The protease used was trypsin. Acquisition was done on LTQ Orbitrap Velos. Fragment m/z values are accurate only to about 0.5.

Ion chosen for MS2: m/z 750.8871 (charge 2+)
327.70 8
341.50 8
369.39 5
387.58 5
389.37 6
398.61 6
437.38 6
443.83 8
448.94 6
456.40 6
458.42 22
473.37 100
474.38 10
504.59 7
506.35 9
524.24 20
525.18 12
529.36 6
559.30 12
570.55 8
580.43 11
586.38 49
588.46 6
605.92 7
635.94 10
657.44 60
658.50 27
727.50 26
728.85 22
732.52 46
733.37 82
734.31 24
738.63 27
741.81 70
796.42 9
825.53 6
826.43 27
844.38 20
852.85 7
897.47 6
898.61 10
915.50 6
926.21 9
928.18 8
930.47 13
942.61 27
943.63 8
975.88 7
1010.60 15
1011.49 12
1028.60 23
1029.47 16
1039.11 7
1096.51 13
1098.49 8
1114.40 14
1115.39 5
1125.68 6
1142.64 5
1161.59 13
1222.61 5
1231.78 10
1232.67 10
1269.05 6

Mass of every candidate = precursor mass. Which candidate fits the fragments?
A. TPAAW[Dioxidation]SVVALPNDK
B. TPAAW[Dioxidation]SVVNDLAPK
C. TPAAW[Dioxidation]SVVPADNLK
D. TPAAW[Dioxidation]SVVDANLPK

A, i.e. TPAAW[Dioxidation]SVVALPNDK. For the b and y ions, the match counts are 12 for A, 7 for B, 7 for C and 7 for D.

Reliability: highly likely
What each peak is: 456.40 y4-NH3, 473.37 y4, 474.38 y4 isotope, 559.30 b5, 586.38 y5, 657.44 y6, 658.50 y6 isotope, 727.50 b7-H2O, 741.81 precursor-H2O++, 826.43 b8-H2O, 844.38 b8, 897.47 b9-H2O, 915.50 b9, 942.61 y9, 943.63 y9 isotope, 1010.60 b10-H2O, 1011.49 b10-H2O isotope, 1028.60 b10, 1029.47 b10 isotope, 1125.68 b11, 1142.64 y10-H2O, 1222.61 b12-NH3, 1231.78 y11, 1232.67 y11 isotope